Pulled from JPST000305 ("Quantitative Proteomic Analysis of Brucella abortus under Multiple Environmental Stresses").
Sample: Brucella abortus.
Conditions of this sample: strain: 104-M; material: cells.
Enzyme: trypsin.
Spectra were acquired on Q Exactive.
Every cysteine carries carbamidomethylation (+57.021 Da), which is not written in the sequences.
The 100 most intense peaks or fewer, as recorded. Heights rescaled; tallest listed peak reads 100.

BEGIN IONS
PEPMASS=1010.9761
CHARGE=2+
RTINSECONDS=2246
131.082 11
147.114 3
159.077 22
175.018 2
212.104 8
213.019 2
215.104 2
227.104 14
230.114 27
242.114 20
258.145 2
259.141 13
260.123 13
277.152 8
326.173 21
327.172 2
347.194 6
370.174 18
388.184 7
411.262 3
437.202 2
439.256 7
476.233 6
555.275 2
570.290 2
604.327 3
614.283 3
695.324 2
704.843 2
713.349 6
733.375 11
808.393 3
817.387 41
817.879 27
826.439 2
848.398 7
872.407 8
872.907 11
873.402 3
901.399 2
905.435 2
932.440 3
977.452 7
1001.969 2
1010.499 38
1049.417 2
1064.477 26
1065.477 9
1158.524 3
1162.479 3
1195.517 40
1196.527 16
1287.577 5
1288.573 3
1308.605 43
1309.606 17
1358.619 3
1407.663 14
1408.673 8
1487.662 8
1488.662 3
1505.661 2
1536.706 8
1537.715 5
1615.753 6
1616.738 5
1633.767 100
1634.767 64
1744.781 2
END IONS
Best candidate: SATQPEVIMSEDEKEAEK
ID confidence: 0.99
Alternative assignments: none
Molecular formula: C83H137N21O35S
Precursor mass error: +3.5 ppm
Explained intensity: 81%
Backbone bonds with an ion: 15 of 17
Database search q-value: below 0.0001
Protein's organism: Brucella abortus
Residues the ladder does not order: S1-A2, A16-E17
Peak assignments: 131.082 a2, 147.114 y1, 159.077 b2, 212.104 internal TQ-H2O, 227.104 internal PE, 230.114 internal TQ, 242.114 b3-H2O, 258.145 y2-H2O, 260.123 b3, 326.173 internal PEV, 327.172 internal PEV M+1, 347.194 y3, 370.174 b4-H2O, 388.184 b4, 439.256 internal PEVI, 476.233 y4, 604.327 y5, 614.283 b6, 713.349 b7, 733.375 y6, 808.393 y14-H2O(2+), 817.387 y14(2+), 826.439 b8, 848.398 y7, 872.407 y15-H2O(2+), 872.907 y15-NH3(2+), 873.402 y15-NH3(2+) M+1, 977.452 y8, 1001.969 precursor-H2O(2+), 1064.477 y9, 1065.477 y9 M+1, 1195.517 y10, 1196.527 y10 M+1, 1308.605 y11, 1309.606 y11 M+1, 1407.663 y12, 1408.673 y12 M+1, 1536.706 y13, 1537.715 y13 M+1, 1615.753 y14-H2O, 1633.767 y14, 1634.767 y14 M+1, 1744.781 y15-NH3